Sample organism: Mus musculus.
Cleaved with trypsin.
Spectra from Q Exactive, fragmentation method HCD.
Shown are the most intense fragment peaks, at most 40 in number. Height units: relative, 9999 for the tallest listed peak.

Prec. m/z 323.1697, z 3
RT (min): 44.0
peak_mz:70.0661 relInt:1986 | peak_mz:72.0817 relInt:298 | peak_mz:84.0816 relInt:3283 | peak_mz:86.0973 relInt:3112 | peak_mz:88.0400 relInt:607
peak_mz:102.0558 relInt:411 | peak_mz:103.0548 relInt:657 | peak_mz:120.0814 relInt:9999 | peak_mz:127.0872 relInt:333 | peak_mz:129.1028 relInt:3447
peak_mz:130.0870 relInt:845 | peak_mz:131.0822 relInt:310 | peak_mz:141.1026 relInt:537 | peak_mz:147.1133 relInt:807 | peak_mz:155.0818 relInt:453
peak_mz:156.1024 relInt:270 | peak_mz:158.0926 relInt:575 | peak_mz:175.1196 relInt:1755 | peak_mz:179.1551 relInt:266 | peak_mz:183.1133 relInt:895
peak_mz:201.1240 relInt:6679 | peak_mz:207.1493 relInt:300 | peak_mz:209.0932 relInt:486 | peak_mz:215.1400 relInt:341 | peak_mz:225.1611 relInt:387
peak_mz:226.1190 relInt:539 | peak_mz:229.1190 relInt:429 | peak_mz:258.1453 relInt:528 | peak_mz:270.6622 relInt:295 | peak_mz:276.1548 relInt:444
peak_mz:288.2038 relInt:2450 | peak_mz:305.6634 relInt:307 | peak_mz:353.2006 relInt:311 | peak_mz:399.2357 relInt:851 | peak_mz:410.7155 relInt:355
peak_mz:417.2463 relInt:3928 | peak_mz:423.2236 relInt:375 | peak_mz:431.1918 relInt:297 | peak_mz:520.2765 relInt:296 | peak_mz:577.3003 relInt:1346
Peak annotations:
Imm-P 70.0661
Imm-K-17 84.0816
Imm-D 88.0400
Imm-E 102.0558
Imm-F 120.0814
y1-18 129.1028
y1-17 130.0870
y1 147.1133
y2-18 258.1453
y2 276.1548
y6^2 353.2006
y7^2 410.7155
y3 423.2236
b4-17 431.1918
y4 520.2765
y5 577.3003
Top candidate: FDKGPFEK [0.99]
Calculated monoisotopic mass: 966.4811 Da
Precursor mass error: +6.4 ppm
Explained intensity: 49%
Backbone bonds with an ion: 7 of 7
Protein match: Integrin beta-2 (Itgb2, P11835)
Protein positions: 636-643
Observed mass: 966.487 Da
Order not fixed by the main ion series: none